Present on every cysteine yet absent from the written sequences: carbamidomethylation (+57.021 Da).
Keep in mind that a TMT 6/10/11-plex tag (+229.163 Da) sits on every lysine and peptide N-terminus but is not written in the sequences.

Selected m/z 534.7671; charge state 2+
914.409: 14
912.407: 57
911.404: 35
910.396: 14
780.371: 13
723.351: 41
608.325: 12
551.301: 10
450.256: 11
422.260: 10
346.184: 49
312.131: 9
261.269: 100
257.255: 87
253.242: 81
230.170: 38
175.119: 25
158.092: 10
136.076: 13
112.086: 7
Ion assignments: {"175.119": "y1 +R", "346.184": "y3 +GN", "450.256": "b2 +GY", "551.301": "b3 +T", "608.325": "b4 +G", "723.351": "b5 +D", "780.371": "b6 +G", "158.092": "y1-NH3", "422.260": "a2", "112.086": "imm. R-NH3", "136.076": "imm. Y", "230.170": "whole tag"}
Potential peptides:
#1 GYTGDGNR | confident, 99%
Elemental formula: C41[13C]4H70N13[15N]O16
Calculated monoisotopic mass: 1067.5199 Da
Matched intensity: 38%

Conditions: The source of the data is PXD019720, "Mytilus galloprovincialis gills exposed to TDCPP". Taxonomy: Mytilus galloprovincialis. Sample details: run type: fraction series; material: gills; mixed conditions: control, solvent control (acetone) and TDCPP 10 µg/L at 7 and 28 days; extract: high pH reversed-phase peptide fraction; fraction: fraction 2. Protein cleavage by trypsin. Spectra from LTQ Orbitrap Elite.